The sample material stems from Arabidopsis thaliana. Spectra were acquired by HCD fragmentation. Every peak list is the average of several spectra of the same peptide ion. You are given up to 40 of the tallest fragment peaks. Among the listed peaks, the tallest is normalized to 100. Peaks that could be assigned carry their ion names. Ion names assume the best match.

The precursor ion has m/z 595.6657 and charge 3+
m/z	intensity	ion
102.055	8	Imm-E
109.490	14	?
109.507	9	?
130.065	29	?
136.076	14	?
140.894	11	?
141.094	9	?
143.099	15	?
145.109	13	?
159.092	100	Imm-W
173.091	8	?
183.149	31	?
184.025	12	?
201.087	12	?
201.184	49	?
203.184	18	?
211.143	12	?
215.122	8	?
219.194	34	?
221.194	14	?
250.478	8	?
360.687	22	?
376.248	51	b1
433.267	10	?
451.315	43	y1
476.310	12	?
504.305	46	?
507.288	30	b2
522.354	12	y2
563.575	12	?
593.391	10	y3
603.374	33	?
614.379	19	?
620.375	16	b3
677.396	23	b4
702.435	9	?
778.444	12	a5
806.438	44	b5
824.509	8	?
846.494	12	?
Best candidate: (itraq8)-AMLGEWAEAAK(itraq8), probability 0.99
Matched intensity: 41%